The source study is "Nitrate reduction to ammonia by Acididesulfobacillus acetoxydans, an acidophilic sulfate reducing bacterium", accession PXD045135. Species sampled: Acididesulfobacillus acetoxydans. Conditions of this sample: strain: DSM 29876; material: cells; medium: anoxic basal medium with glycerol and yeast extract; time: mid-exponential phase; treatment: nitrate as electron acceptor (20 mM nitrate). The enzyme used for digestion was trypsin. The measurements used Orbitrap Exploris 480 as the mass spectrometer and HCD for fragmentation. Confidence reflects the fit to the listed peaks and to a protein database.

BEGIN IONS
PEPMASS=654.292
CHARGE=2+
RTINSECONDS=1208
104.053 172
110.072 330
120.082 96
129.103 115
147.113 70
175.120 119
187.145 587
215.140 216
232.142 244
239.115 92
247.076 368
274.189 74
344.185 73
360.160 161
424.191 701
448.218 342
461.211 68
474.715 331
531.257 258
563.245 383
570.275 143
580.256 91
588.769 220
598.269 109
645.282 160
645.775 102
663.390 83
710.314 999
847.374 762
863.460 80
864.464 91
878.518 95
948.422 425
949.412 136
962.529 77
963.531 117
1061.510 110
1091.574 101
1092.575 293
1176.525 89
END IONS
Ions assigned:
175.12 y1
232.14 y2
448.22 y4
563.25 y5
710.31 y6
847.37 y7
424.19 y7++
948.42 y8
474.72 y8++
1061.51 y9
531.26 y9++
1176.53 y10
588.77 y10++
247.08 b2
360.16 b3
461.21 b4
598.27 b5
580.26 b5-H2O
570.28 a5
645.28 parent-H2O++
645.78 parent-NH3++
187.15 int. LT-CO
215.14 int. LT
239.12 int. TH
104.05 immonium M
110.07 immonium H
120.08 immonium F
Interpretation: MDLTHFDSEGR
ID confidence: 99%
Modifications: none
Chemical formula: C54H82N16O20S
Monoisotopic mass: 1306.5612 Da
Explained intensity: 85%
Backbone bonds with an ion: 9 of 10
Taxon: Acididesulfobacillus acetoxydans
Observed mass: 1306.569 Da